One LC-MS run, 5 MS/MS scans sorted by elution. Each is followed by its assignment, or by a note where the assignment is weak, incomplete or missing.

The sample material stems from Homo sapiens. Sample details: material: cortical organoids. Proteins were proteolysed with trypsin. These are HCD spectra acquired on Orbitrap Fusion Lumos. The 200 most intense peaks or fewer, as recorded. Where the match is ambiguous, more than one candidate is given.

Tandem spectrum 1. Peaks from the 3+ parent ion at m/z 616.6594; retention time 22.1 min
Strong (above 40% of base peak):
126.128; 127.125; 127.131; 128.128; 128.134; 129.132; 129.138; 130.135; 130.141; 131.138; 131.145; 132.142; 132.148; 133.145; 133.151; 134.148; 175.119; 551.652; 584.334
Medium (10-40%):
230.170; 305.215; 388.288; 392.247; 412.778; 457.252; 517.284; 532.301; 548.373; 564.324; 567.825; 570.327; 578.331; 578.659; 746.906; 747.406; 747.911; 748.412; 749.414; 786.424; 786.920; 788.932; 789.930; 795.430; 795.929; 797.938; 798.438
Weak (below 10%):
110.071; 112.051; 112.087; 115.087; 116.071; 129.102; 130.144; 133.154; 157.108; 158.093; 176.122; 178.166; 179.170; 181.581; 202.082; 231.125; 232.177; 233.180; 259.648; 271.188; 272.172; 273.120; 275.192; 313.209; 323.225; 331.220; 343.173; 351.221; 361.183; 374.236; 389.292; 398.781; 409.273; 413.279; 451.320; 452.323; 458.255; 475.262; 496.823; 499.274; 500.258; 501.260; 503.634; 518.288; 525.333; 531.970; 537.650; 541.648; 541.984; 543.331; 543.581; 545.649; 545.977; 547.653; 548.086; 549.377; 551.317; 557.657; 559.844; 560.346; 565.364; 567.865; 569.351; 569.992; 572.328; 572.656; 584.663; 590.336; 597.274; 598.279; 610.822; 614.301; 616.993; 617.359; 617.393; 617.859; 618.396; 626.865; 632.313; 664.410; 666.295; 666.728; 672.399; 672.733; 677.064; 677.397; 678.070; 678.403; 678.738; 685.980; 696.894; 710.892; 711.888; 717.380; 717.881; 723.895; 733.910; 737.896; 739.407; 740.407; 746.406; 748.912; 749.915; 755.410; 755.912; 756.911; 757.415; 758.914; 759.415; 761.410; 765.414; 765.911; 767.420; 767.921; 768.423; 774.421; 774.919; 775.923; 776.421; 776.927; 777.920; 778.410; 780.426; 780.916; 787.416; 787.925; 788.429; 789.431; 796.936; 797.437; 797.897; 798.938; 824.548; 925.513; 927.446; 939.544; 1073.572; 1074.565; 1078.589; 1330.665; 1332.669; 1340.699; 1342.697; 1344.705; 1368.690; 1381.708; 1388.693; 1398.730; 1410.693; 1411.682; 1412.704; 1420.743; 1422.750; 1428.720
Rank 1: [+304.2071]-SK[+304.2071]PAGS[+79.9663]DGERR
Posterior probability: 99%
Intensity explained: 58%
Backbone bonds with an ion: 8 of 10
Neutral mass: 1846.956 Da
Assigned peaks: imm. R-NH3 (112.087); reporter ion (126.128); reporter ion (127.125); reporter ion (127.131); reporter ion (128.128); reporter ion (128.134); reporter ion (129.132); reporter ion (129.138); reporter ion (130.135); reporter ion (130.141); reporter ion (130.144); reporter ion (131.138); reporter ion (131.145); reporter ion (132.142); reporter ion (132.148); reporter ion (133.145); reporter ion (133.151); reporter ion (133.154); reporter ion (134.148); y1-H2O (157.108); y1-NH3 (158.093); y1 (175.119); y1 iso1 (176.122); tag ion (305.215); y2-H2O (313.209); y2 (331.220); b1 (392.247); b2²⁺ (412.778); b2²⁺ iso1 (413.279); b4²⁺ (496.823); y4-H2O (499.274); y4-NH3 (500.258); y4 (517.284); y4 iso1 (518.288); b5²⁺ (525.333); b6-H3PO4²⁺ (559.844); y5-H2O (614.301); y5 (632.313); b2 (824.548)

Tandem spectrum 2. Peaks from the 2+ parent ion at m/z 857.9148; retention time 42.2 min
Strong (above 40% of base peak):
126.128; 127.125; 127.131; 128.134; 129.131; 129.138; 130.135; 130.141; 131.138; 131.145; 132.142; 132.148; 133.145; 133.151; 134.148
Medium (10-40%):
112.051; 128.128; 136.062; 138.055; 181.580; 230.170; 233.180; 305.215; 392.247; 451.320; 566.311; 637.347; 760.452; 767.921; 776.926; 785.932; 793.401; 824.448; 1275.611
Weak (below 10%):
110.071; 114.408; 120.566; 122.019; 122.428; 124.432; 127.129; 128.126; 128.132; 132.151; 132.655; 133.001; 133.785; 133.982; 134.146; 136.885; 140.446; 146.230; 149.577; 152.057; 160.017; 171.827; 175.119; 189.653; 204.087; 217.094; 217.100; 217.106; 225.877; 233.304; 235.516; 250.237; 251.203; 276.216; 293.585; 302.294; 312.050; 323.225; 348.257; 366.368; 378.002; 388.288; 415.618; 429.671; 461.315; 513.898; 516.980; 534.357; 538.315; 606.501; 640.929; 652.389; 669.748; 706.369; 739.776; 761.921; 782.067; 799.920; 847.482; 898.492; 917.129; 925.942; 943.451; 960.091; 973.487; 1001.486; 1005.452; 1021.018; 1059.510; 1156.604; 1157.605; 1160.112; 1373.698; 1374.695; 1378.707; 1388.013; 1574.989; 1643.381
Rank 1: [+304.2071]-SSSASS[+79.9663]PEM[+15.9949]K[+304.2071]
Posterior probability: 55%
Next best: [+304.2071]-SSSAS[+79.9663]SPEM[+15.9949]K[+304.2071], 35%
The doubt is over which residue is modified.
Neutral mass: 1713.815 Da
Assigned peaks, taking the likeliest candidate: reporter ion (126.128); reporter ion (127.125); reporter ion (127.129); reporter ion (127.131); reporter ion (128.126); reporter ion (128.128); reporter ion (128.132); reporter ion (128.134); reporter ion (129.131); reporter ion (129.138); reporter ion (130.135); reporter ion (130.141); reporter ion (131.138); reporter ion (131.145); reporter ion (132.142); reporter ion (132.148); reporter ion (132.151); reporter ion (133.145); reporter ion (133.151); reporter ion (134.146); reporter ion (134.148); tag ion (305.215); b1 (392.247); y1 (451.320); y2-CH4SO (534.357); a3 (538.315); b3 (566.311); b4 (637.347); b5-H2O (706.369); y4-CH4SO (760.452); b6-H3PO4 (793.401); y4 (824.448)

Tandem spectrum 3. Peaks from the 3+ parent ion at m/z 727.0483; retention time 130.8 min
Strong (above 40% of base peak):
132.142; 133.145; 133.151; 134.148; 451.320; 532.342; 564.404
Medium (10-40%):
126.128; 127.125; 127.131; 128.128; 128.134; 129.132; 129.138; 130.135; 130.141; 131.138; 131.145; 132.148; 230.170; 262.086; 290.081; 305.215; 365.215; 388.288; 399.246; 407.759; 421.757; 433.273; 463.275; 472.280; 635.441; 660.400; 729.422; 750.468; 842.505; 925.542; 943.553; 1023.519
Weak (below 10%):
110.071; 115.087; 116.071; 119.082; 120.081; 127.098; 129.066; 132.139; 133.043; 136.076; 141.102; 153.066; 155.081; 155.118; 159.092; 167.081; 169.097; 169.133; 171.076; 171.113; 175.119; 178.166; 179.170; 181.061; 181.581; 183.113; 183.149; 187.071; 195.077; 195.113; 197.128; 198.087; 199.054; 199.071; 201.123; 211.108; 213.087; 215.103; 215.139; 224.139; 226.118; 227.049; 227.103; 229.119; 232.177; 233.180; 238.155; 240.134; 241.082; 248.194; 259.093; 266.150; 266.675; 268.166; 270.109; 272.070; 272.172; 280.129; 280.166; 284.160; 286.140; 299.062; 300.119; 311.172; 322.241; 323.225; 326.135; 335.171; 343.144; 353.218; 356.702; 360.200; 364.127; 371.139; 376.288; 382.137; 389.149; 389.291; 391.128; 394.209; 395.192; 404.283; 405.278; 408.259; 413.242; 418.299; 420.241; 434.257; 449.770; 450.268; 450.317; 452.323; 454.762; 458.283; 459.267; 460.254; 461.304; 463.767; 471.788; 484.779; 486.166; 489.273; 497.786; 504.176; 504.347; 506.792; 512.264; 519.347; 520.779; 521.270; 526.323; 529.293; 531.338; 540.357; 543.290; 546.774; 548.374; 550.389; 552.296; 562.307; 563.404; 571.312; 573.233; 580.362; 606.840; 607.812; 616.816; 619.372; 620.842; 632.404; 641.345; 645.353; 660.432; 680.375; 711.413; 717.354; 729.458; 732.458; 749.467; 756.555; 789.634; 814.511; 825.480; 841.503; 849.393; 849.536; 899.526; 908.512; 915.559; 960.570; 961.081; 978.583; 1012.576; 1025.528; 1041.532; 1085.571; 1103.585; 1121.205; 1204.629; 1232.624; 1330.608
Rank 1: [+304.2071]-QVQS[+79.9663]LTC[+57.0215]EVDALK[+304.2071]
Posterior probability: 99%
Intensity explained: 67%
Backbone bonds with an ion: 10 of 12
Neutral mass: 2178.123 Da
Assigned peaks: reporter ion (126.128); reporter ion (127.125); reporter ion (127.131); reporter ion (128.128); reporter ion (128.134); reporter ion (129.132); reporter ion (129.138); reporter ion (130.135); reporter ion (130.141); reporter ion (131.138); reporter ion (131.145); reporter ion (132.139); reporter ion (132.142); reporter ion (132.148); imm. C(cam) (133.043); reporter ion (133.145); reporter ion (133.151); reporter ion (134.148); int. DA (187.071); int. LT-H2O (197.128); int. EV-CO (201.123); int. EV-H2O (211.108); int. VD (215.103); int. LT (215.139); int. EV (229.119); int. TC[+57.0215] (262.086); int. C[+57.0215]E-H2O (272.070); int. VDA (286.140); int. C[+57.0215]E (290.081); tag ion (305.215); int. S[+79.9663]LT-H2O (364.127); int. C[+57.0215]EV-H2O (371.139); int. S[+79.9663]LT (382.137); int. C[+57.0215]EV (389.149); int. TC[+57.0215]E (391.128); a1 (405.278); b1 (433.273); y1 (451.320); y1 iso1 (452.323); int. C[+57.0215]EVD (504.176); a2 (504.347); b2 (532.342); y2 (564.404); a3 (632.404); y3 (635.441); b3 (660.400); b4-H3PO4 (729.422); y4-H2O (732.458); y4 (750.468); b5-H3PO4 (842.505); y5 (849.536); b6-H3PO4 (943.553); y6-H2O (960.570); y6 (978.583); b6-H2O (1023.519); b6 (1041.532); b7-H3PO4 (1103.585); b8-H3PO4 (1232.624); b8 (1330.608)

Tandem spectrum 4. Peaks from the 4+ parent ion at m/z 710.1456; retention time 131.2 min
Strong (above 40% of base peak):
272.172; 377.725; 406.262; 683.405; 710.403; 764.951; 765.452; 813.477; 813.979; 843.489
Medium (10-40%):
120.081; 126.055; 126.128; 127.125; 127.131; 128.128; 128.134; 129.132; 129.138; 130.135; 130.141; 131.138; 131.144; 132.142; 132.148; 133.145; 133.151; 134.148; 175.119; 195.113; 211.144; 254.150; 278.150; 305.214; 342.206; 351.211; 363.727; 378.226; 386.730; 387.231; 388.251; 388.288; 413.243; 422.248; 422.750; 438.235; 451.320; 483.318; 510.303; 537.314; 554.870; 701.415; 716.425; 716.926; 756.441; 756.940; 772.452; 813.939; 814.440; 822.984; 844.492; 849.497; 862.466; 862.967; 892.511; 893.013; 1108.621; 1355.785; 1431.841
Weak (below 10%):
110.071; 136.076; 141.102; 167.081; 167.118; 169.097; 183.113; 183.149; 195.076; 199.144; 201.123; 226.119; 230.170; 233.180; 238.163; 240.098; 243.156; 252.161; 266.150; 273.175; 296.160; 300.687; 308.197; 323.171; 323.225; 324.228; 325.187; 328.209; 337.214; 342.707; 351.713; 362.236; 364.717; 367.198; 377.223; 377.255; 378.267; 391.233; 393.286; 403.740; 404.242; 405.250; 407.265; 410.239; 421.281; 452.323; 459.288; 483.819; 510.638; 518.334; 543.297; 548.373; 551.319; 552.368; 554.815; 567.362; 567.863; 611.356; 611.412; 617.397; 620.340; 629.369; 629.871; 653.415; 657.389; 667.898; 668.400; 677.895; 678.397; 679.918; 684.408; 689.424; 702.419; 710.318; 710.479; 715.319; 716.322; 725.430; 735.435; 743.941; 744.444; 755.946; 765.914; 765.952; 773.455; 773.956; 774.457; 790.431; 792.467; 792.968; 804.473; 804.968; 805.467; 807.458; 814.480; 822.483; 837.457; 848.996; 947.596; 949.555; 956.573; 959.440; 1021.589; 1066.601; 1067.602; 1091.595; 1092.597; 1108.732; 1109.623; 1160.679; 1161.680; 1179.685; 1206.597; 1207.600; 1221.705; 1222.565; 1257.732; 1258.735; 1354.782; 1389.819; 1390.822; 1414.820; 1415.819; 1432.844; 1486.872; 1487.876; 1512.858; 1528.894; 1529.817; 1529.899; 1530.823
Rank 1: [+304.2071]-TPPTAALSAPPPLISTLGGRPVS[+79.9663]PR
Posterior probability: 85%
Next best: [+304.2071]-TPPTAALSAPPPLIS[+79.9663]TLGGRPVSPR, 10%
The doubt is over which residue is modified.
Intensity explained: 57%
Backbone bonds with an ion: 11 of 24
Neutral mass: 2836.553 Da
Assigned peaks, taking the likeliest candidate: reporter ion (126.128); reporter ion (127.125); reporter ion (127.131); reporter ion (128.128); reporter ion (128.134); reporter ion (129.132); reporter ion (129.138); reporter ion (130.135); reporter ion (130.141); reporter ion (131.138); reporter ion (131.144); reporter ion (132.142); reporter ion (132.148); reporter ion (133.145); reporter ion (133.151); reporter ion (134.148); y1 (175.119); int. APP (266.150); y2 (272.172); y2 iso1 (273.175); int. PPT-H2O (278.150); int. PPT (296.160); tag ion (305.214); int. PPL (308.197); int. PLI (324.228); int. PPTA (367.198); a1 (378.267); int. PPPL (405.250); b1 (406.262); b1 iso1 (407.265); int. PPLI (421.281); int. PPTAA (438.235); int. PPPLI (518.334); y5-H3PO4 (537.314); int. PPTAAL (551.319); y11-H3PO4²⁺ (554.815); y12-H3PO4²⁺ (611.356); y13-H3PO4²⁺ (667.898); y13-H3PO4²⁺ iso1 (668.400); b4-H2O (683.405); b4-H2O iso1 (684.408); b4 (701.415); b4 iso1 (702.419); y14-H3PO4²⁺ (716.425); y14-H3PO4²⁺ iso1 (716.926); y15-H3PO4²⁺ (764.951); y15-H3PO4²⁺ iso1 (765.452); y15-H3PO4²⁺ iso2 (765.952); b5 (772.452); b5 iso1 (773.455); b5 iso2 (774.457); y8-H3PO4 (807.458); y16-H3PO4²⁺ (813.477); y15²⁺ (813.939); y16-H3PO4²⁺ iso1 (813.979); y15²⁺ iso1 (814.440); y16-H3PO4²⁺ iso2 (814.480); b6 (843.489); b6 iso1 (844.492); y17-H3PO4²⁺ (848.996); y17-H3PO4²⁺ iso1 (849.497); y16²⁺ (862.466); y16²⁺ iso1 (862.967); y18-H3PO4²⁺ (892.511); y18-H3PO4²⁺ iso1 (893.013); b7 (956.573); y10-H3PO4 (1021.589); y11-H3PO4 (1108.621); y11-H3PO4 iso1 (1109.623); y11 (1206.597); y11 iso1 (1207.600); y12-H3PO4 (1221.705); y14-H3PO4 (1431.841); y14-H3PO4 iso1 (1432.844); y15-H3PO4 (1528.894); y14 (1529.817); y15-H3PO4 iso1 (1529.899); y14 iso1 (1530.823)

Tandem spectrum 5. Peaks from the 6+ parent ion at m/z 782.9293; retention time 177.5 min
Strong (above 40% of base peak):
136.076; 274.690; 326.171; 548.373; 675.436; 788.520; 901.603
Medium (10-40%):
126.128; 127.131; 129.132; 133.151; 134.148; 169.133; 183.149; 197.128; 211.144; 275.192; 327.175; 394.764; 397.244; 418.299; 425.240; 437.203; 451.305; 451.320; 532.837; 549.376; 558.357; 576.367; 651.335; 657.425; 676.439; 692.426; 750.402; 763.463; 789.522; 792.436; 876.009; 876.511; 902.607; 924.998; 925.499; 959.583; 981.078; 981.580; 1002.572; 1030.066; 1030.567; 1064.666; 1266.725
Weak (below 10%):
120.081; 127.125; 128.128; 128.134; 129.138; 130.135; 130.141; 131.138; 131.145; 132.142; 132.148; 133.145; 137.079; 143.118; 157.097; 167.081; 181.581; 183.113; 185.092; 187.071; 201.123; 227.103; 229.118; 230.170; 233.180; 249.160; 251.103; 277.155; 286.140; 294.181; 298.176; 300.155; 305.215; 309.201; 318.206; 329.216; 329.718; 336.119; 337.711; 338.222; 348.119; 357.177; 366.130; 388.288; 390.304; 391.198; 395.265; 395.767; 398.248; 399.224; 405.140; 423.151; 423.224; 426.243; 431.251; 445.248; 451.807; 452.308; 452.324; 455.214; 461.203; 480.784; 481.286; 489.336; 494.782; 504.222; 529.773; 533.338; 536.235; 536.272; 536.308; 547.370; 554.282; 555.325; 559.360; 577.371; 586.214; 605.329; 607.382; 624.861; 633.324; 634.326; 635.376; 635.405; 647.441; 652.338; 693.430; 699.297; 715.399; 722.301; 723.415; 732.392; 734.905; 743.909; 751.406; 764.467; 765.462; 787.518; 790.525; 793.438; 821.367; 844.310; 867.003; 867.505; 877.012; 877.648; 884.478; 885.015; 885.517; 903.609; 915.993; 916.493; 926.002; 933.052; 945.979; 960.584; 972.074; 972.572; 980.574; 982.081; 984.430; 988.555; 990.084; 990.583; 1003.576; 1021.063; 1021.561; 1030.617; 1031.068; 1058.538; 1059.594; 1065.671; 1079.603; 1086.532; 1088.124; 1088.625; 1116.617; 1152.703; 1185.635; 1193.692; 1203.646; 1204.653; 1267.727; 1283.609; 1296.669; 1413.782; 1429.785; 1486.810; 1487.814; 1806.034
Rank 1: [+304.2071]-LASVLLYSDYGIGEVPVEPLDVPLPSTIRPAS[+79.9663]PVAGSPK[+304.2071]
Posterior probability: 80%
Next best: other, 20%
Neutral mass: 4691.532 Da
Assigned peaks: reporter ion (126.128); reporter ion (127.125); reporter ion (127.131); reporter ion (128.128); reporter ion (128.134); reporter ion (129.132); reporter ion (129.138); reporter ion (130.135); reporter ion (130.141); reporter ion (131.138); reporter ion (131.145); reporter ion (132.142); reporter ion (132.148); reporter ion (133.145); reporter ion (133.151); reporter ion (134.148); imm. Y (136.076); imm. Y iso1 (137.079); int. PS-CO (157.097); int. PS-H2O (167.081); int. VP-CO (169.133); int. PL-CO (183.149); int. PS (185.092); int. GE (187.071); int. VP (197.128); int. EV-CO (201.123); int. PL (211.144); int. EP (227.103); int. EV (229.118); int. LY-CO (249.160); int. YS (251.103); y2²⁺ (274.690); y2²⁺ iso1 (275.192); int. LY (277.155); int. GEV (286.140); int. LPS (298.176); int. IGE (300.155); tag ion (305.215); y3-H2O²⁺ (309.201); y3²⁺ (318.206); int. EVP (326.171); int. EVP iso1 (327.175); int. DYG (336.119); y4-H2O²⁺ (337.711); int. YSD-H2O (348.119); int. GIGE (357.177); int. YSD (366.130); a1 (390.304); int. YGIG (391.198); int. IGEV (399.224); b1 (418.299); int. SDYG (423.151); int. PVEP (423.224); int. EVPV (425.240); int. EVPV iso1 (426.243); y1 (451.320); y1 iso1 (452.324); int. EPLD (455.214); b2 (489.336); int. PVEPL (536.308); y2 (548.373); y2 iso1 (549.376); int. PSTIR (555.325); b3-H2O (558.357); b3-H2O iso1 (559.360); b3 (576.367); b3 iso1 (577.371); int. PLDVPL (635.376); y3 (635.405); a4 (647.441); int. PVEPLD (651.335); int. PVEPLD iso1 (652.338); b4-H2O (657.425); b4 (675.436); b4 iso1 (676.439); y4 (692.426); y4 iso1 (693.430); y5 (763.463); y5 iso1 (764.467); b5 (788.520); b5 iso1 (789.522); b5 iso2 (790.525); y15-H3PO4²⁺ (876.009); y15-H3PO4²⁺ iso1 (876.511); y15-H3PO4²⁺ iso2 (877.012); b6 (901.603); b6 iso1 (902.607); b6 iso2 (903.609); y15-H2O²⁺ (915.993); y15-H2O²⁺ iso1 (916.493); y15²⁺ (924.998); y15²⁺ iso1 (925.499); y15²⁺ iso2 (926.002); y7 (959.583); y7 iso1 (960.584); y17-H3PO4²⁺ (981.078); y17-H3PO4²⁺ iso1 (981.580); y17-H3PO4²⁺ iso2 (982.081); y17-H2O²⁺ (1021.063); y17-H2O²⁺ iso1 (1021.561); y17²⁺ (1030.066); y17²⁺ iso1 (1030.567); y18-H3PO4²⁺ (1030.617); y17²⁺ iso2 (1031.068); b7 (1064.666); b7 iso1 (1065.671); y18²⁺ (1079.603); y19-H3PO4²⁺ (1088.124); y19-H3PO4²⁺ iso1 (1088.625); b9 (1266.725); b9 iso1 (1267.727); b10 (1429.785); b11 (1486.810); b11 iso1 (1487.814)